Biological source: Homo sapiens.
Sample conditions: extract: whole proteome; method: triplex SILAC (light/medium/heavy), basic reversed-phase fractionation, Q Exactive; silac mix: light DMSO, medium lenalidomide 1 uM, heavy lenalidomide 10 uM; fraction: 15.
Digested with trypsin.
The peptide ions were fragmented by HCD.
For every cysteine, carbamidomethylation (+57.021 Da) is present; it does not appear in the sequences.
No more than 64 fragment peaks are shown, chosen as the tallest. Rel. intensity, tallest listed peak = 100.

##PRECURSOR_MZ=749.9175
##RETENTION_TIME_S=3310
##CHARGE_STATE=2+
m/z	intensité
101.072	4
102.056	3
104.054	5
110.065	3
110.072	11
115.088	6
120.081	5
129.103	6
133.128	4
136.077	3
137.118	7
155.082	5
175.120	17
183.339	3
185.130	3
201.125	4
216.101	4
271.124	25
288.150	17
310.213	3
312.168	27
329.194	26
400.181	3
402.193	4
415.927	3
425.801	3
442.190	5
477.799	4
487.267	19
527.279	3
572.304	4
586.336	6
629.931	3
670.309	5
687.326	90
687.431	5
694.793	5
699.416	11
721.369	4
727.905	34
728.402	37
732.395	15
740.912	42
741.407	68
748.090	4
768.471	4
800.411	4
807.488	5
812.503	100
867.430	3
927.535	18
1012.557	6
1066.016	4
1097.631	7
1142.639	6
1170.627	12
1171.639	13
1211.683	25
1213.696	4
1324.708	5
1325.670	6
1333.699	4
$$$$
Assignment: MRNGIDILVGTPGR, probability 99%
Error: +7.9 ppm | Matched intensity: 72% | Backbone bonds with an ion: 9 of 13
Peak annotations: 104.054 imm M | 155.082 int(PG) | 175.120 y1+ | 271.124 b2-NH3+ | 288.150 b2+ | 312.168 y3-NH3+ | 329.194 y3+ | 400.181 int(NGID) | 402.193 b3+ | 442.190 b4-NH3+ | 487.267 y5+ | 572.304 b5+ | 586.336 y6+ | 670.309 b6-NH3+ | 687.326 b6+ | 699.416 y7+ | 740.912 precursor-H2O++ | 741.407 precursor-NH3++ | 800.411 b7+ | 812.503 y8+ | 927.535 y9+ | 1012.557 b9+ | 1097.631 y11+ | 1142.639 a11+ | 1170.627 b11+ | 1171.639 b11+ isotope | 1211.683 y12+ | 1324.708 b13+